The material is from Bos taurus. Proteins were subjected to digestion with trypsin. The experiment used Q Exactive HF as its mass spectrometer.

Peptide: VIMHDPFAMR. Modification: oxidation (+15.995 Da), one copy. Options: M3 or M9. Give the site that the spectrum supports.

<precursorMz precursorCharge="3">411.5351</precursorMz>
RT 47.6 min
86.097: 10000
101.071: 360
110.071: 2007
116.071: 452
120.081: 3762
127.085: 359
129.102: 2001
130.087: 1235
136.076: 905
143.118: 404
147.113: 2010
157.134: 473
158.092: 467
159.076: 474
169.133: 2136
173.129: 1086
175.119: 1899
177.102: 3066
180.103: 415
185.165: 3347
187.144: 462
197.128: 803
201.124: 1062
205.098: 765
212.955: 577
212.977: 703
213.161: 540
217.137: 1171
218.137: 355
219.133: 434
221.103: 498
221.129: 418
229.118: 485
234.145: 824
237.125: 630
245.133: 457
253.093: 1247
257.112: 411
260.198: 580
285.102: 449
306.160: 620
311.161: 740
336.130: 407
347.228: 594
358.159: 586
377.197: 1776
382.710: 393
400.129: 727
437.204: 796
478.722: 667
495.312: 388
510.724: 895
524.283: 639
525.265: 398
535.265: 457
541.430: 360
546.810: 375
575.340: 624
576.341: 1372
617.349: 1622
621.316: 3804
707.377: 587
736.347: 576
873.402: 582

The evidence from y3 at 377.197, y7^2+ at 437.204 and y5 at 621.316 fits M3 and not M9. M3 is the modified position, so the peptide reads VIM(ox)HDPFAMR.

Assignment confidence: 99%
Fragment annotation: 175.12 is y1, 306.16 is y2, 377.20 is y3, 621.32 is y5, 311.16 is y5^2+, 736.35 is y6, 873.40 is y7, 437.20 is y7^2+, 510.72 is y8^2+, 213.16 is b2, 158.09 is y1-NH3, 478.72 is y8-CH4SO^2+, 185.17 is a2, 253.09 is int(HD), 285.10 is int(M(ox)H), 400.13 is int(M(ox)HD), 86.10 is Imm-L/I, 110.07 is Imm-H, 120.08 is Imm-F